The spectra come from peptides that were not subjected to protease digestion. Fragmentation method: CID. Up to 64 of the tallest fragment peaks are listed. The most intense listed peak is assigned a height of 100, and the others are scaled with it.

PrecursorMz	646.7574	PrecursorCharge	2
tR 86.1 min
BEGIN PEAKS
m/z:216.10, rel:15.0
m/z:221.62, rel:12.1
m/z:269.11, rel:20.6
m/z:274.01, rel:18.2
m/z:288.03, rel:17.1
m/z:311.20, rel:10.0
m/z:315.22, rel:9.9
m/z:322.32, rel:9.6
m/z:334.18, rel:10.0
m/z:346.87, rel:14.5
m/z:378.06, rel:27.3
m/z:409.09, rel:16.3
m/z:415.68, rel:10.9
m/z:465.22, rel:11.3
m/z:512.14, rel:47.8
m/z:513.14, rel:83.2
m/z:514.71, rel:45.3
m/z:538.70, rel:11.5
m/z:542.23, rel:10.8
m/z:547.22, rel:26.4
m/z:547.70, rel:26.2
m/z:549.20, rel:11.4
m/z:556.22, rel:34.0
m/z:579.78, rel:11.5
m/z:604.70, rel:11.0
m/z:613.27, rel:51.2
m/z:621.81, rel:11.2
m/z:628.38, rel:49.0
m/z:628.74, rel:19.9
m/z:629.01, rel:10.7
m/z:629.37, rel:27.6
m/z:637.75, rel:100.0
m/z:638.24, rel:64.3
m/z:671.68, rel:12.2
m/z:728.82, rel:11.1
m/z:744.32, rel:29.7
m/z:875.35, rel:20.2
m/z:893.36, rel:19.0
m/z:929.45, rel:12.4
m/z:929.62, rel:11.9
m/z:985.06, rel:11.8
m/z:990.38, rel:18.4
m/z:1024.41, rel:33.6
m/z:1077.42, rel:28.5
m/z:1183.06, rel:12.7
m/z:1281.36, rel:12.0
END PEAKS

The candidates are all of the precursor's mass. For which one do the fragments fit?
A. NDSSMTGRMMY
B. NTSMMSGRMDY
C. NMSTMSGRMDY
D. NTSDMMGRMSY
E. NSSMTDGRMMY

Choice D (NTSDMMGRMSY). b and y ions with a match: 1 for A, 4 for B, 1 for C, 11 for D and 1 for E.

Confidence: very high
Matched peaks:
216.10 → b2
269.11 → y2
547.22 → b10-H2O++
547.70 → b10-NH3++
549.20 → b5
556.22 → b10++
613.27 → y5
637.75 → prec-H2O++
638.24 → prec-NH3++
744.32 → y6
875.35 → y7
893.36 → b8
990.38 → y8
1024.41 → b9
1077.42 → y9